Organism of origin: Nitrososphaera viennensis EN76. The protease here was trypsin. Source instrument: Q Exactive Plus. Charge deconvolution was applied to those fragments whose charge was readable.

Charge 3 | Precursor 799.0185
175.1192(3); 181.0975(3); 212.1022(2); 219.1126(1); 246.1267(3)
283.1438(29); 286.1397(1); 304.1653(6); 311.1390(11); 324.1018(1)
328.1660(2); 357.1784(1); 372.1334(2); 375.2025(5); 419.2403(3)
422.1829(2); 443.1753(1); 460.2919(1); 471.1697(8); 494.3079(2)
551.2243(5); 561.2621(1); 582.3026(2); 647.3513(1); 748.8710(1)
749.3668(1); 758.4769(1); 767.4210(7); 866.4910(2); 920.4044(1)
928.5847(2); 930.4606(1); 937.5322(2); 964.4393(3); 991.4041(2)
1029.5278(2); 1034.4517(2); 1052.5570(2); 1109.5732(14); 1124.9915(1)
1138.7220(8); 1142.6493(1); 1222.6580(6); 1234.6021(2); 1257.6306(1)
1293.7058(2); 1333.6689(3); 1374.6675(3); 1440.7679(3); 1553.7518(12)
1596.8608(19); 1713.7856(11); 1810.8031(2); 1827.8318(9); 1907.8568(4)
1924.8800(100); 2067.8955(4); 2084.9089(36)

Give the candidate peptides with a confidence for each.
  FYC[Carbamidomethyl]PNC[Carbamidomethyl]GYVLIWRDESC[Carbamidomethyl]R (prob. 99%)

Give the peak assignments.
175.1192	y1
212.1022	int PN
283.1438	a2
311.1390	b2
324.1018	int YC[Carbamidomethyl]
372.1334	int C[Carbamidomethyl]PN
422.1829	y3
443.1753	a3
471.1697	b3
551.2243	y4
561.2621	y8(2+)
748.8710	y11(2+)
749.3668	y11(2+) isotope
991.4041	y7-NH3
1034.4517	y16-NH3(2+)
1234.6021	y9
1333.6689	y10
1553.7518	y12
1713.7856	y13
1810.8031	y14-NH3
1827.8318	y14
1907.8568	y15-NH3
1924.8800	y15
2067.8955	y16-NH3
2084.9089	y16

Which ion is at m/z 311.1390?
Identity of m/z 311.1390: b2 - the first 2 residues (FY), charge 1+.

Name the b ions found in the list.
b2 and b3.

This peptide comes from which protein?
Putative Zn-ribbon RNA-binding protein (NVIE_003370, A0A060HG14), residues 26 to 43.

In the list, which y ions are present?
y1, y3, y4, y8, y9, y10, y11, y12, y13, y14, y15 and y16.